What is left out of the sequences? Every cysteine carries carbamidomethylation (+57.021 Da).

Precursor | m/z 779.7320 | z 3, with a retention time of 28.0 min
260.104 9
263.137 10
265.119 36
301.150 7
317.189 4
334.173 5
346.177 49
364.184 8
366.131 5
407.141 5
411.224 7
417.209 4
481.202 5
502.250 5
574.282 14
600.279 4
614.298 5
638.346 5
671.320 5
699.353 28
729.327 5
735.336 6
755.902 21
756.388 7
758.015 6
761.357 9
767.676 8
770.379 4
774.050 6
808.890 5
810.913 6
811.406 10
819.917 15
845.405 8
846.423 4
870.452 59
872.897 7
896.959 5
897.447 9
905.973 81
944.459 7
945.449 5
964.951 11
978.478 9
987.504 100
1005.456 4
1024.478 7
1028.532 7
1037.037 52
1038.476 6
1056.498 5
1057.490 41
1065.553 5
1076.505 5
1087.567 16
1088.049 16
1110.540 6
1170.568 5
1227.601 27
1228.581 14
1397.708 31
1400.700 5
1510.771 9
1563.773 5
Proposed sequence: YTVYATQLGLGLPDRDYYTK (firm, 99%)
Chemical formula: C108H161N25O33
Calculated monoisotopic mass: 2336.1689 Da
Precursor mass error: +2.3 ppm
Share of listed intensity explained: 76%
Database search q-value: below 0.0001
Stretches of unproven order: G9-L10, P13-D14, R15-D16, Y18-K20
Peaks accounted for: 263.137 = int(VY), 265.119 = b2, 301.150 = int(ATQ), 334.173 = int(VYA), 346.177 = b3-H2O, 364.184 = b3, 411.224 = y3, 574.282 = y4, 614.298 = y10^2, 699.353 = y12^2, 755.902 = y13^2, 774.050 = precursor-NH3^3, 810.913 = y14-H2O^2, 811.406 = y14-NH3^2, 819.917 = y14^2, 845.405 = y6, 870.452 = y15^2, 896.959 = y16-H2O^2, 897.447 = y16-NH3^2, 905.973 = y16^2, 978.478 = y17-H2O^2, 987.504 = y17^2, 1028.532 = y18-NH3^2, 1037.037 = y18^2, 1057.490 = y8, 1087.567 = y19^2, 1170.568 = y9, 1227.601 = y10, 1397.708 = y12, 1510.771 = y13

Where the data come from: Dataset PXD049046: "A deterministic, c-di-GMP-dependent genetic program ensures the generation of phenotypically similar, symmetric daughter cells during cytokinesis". This one is from Myxococcus xanthus. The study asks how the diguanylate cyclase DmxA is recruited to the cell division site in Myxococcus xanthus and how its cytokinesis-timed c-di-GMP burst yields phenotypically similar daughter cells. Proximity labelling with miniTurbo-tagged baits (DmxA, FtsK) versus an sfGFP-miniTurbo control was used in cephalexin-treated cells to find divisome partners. The sample: material: cells; treatment: biotin 100 µM and cephalexin 35 µg/ml; time: 4 h; medium: 1% CTT liquid medium; extract: streptavidin enrichment of biotinylated proteins, on-bead tryptic digest. The peptides come from proteins digested with trypsin. The peptide ions were fragmented by HCD; the mass spectrometer was Orbitrap Exploris 480.